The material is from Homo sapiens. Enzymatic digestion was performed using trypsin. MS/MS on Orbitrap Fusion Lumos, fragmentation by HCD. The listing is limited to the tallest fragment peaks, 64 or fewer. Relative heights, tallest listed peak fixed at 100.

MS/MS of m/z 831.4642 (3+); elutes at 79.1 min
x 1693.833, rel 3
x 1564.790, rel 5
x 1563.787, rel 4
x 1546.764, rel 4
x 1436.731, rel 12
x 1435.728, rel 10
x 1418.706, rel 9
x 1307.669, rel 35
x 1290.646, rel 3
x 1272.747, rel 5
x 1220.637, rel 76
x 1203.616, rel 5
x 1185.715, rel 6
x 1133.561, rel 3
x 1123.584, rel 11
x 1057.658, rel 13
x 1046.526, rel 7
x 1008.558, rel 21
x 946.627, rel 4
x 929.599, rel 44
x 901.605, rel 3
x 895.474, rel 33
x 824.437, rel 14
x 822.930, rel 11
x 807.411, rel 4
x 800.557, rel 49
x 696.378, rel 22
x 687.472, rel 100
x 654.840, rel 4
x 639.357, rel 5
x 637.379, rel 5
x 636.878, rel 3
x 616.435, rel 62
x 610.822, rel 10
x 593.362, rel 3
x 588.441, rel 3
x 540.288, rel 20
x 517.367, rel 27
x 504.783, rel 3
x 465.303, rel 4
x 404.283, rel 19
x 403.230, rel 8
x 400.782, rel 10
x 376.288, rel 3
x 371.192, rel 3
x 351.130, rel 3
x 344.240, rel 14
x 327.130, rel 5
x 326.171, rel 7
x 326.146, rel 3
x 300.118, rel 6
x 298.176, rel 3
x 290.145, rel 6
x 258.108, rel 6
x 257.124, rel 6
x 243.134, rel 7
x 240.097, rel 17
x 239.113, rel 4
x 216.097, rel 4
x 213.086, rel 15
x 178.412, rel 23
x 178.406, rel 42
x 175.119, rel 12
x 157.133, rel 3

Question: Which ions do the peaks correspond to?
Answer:
* 687.472 = b(4)
* 1220.637 = y(11)
* 616.435 = b(3)
* 800.557 = b(5)
* 929.599 = b(6)
* 1307.669 = y(12)
* 895.474 = y(8)
* 517.367 = b(2)
* 696.378 = y(6)
* 1008.558 = y(9)
* 540.288 = y(4)
* 404.283 = b(1)
* 240.097 = internal EQ-H2O
* 213.086 = internal PD
* 824.437 = y(7)
* 1057.658 = b(7)
* 175.119 = y(1)
* 1436.731 = y(13) isotope
* 1123.584 = y(10)
* 610.822 = y(11)++
* 1435.728 = y(13)
* 1418.706 = y(13)-NH3
* 403.230 = y(3)
* 243.134 = internal LE
* 326.171 = internal PDI
* 257.124 = internal QQ
* 300.118 = internal SPD
* 1185.715 = b(8)
* 258.108 = internal EQ
* 290.145 = y(2)
* 1272.747 = b(9)
* 1203.616 = y(11)-NH3
* 639.357 = y(5)
* 1564.790 = y(14) isotope
* 1546.764 = y(14)-NH3
* 216.097 = internal QS
* 1563.787 = y(14)
* 807.411 = y(7)-NH3
* 504.783 = y(9)++
* 376.288 = a(1)
* 588.441 = a(3)
* 371.192 = internal LEQ
* 1290.646 = y(12)-NH3
* 901.605 = a(6)

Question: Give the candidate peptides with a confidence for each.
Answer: [TMTpro]-VLVALEQQSPDIAQGVHLDR 99%

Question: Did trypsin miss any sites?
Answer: The peptide contains none.

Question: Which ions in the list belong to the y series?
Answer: y1, y2, y3, y4, y5, y6, y7, y8, y9, y10, y11, y12, y13 and y14.

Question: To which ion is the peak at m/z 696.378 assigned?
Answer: For m/z 696.378, the assignment is y(6): the last 6 residues (GVHLDR), charge 1+.